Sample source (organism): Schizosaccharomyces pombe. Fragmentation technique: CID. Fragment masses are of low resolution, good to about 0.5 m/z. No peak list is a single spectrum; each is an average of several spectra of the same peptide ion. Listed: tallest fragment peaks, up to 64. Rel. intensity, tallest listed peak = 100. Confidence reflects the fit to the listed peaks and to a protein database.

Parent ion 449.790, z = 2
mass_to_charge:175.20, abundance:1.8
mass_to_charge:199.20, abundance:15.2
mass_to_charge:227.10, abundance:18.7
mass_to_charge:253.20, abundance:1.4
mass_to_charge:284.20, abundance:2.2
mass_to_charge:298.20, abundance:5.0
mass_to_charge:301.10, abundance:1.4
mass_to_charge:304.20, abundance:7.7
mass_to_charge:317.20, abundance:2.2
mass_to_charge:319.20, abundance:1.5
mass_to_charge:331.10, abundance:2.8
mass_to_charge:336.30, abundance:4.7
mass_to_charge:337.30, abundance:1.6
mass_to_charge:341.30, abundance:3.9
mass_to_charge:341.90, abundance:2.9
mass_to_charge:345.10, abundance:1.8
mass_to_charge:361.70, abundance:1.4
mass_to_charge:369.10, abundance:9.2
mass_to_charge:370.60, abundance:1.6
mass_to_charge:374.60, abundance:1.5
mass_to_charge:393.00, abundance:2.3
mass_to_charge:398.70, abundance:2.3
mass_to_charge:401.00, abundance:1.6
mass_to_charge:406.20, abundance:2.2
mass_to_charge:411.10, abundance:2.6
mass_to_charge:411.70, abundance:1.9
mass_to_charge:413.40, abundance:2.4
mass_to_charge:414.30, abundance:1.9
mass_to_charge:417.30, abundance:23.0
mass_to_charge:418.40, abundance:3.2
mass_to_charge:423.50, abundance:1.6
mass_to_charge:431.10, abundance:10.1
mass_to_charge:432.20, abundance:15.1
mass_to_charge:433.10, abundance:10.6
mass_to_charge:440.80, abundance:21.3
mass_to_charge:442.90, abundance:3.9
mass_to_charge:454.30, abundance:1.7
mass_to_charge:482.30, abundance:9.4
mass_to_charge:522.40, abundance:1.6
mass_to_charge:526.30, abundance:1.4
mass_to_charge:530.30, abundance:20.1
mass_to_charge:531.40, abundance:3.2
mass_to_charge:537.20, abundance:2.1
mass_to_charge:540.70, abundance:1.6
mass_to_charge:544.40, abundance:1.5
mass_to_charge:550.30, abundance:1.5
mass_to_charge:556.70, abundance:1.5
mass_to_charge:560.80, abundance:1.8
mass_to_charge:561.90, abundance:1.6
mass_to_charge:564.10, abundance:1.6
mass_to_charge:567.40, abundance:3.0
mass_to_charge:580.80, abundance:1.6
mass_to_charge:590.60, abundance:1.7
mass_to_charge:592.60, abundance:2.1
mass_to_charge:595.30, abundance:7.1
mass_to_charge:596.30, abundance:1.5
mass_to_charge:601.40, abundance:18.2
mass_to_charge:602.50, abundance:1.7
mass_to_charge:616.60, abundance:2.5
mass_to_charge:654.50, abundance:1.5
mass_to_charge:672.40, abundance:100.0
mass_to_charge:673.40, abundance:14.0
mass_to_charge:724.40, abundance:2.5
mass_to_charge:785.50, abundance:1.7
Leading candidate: LLAAILER [0.99]
Modified residues: none; Theoretical neutral mass: 897.5648 Da; Share of listed intensity explained: 71%; Bond coverage: 6 of 7; Protein's organism: Schizosaccharomyces pombe
Ions assigned:
* 199.20 = a2+
* 227.10 = b2+
* 298.20 = b3+
* 304.20 = y2+
* 341.30 = a4+
* 369.10 = b4+
* 417.30 = y3+
* 418.40 = y3+ iso1
* 440.80 = parent-H2O++
* 482.30 = b5+
* 530.30 = y4+
* 531.40 = y4+ iso1
* 567.40 = a6+
* 595.30 = b6+
* 596.30 = b6+ iso1
* 601.40 = y5+
* 602.50 = y5+ iso1
* 672.40 = y6+
* 673.40 = y6+ iso1
* 724.40 = b7+